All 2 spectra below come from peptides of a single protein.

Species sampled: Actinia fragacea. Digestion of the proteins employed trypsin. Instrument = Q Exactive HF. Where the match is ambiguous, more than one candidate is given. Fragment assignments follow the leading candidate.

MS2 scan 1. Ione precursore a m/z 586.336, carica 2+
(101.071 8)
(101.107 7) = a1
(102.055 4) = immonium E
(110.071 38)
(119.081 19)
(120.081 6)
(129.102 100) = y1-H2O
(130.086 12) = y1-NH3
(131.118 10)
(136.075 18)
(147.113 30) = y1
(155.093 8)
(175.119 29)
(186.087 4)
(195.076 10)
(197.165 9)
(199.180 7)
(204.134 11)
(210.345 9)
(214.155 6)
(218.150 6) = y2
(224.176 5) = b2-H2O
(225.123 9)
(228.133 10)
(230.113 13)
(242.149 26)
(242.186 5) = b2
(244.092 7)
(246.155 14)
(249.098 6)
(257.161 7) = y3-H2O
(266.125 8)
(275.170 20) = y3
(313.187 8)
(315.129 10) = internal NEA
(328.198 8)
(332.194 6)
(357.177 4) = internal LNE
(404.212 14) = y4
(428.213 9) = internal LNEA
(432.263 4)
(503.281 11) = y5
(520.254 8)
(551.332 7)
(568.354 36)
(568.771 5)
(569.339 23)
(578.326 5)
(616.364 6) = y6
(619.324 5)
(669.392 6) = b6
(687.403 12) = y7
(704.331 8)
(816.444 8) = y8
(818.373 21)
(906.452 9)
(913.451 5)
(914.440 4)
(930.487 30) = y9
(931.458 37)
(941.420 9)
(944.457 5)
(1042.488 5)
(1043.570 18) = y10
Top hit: KLNEAIVEGAK
P(correct): 0.99
Other candidates: none

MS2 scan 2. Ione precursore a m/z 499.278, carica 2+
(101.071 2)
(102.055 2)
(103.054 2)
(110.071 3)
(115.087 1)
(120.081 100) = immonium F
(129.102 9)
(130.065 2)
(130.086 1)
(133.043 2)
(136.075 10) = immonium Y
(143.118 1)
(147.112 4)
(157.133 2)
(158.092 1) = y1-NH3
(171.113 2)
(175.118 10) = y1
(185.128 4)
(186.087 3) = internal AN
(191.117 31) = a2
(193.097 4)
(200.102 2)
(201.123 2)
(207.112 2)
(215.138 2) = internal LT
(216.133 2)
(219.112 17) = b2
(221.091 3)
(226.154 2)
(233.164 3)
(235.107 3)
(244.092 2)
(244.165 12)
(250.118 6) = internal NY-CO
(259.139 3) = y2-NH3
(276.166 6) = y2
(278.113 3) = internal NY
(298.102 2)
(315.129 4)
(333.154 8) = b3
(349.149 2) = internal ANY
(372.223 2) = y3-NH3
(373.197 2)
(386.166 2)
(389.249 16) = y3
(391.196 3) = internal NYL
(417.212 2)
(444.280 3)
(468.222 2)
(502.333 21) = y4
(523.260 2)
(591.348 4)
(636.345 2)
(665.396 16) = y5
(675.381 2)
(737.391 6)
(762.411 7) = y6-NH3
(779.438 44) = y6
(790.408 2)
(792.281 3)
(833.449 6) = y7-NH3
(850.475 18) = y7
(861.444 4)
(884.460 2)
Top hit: FANYLLTR
P(correct): 0.99
Other candidates: none

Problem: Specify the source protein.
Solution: Dolichyl-diphosphooligosaccharide--protein glycosyltransferase subunit 2 (LOC116290094, A0A6P8HJS3, Actinia tenebrosa).

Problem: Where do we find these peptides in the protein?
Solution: KLNEAIVEGAK (110-120), FANYLLTR (236-243).

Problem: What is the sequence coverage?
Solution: Covered residues: 19/652 (3%).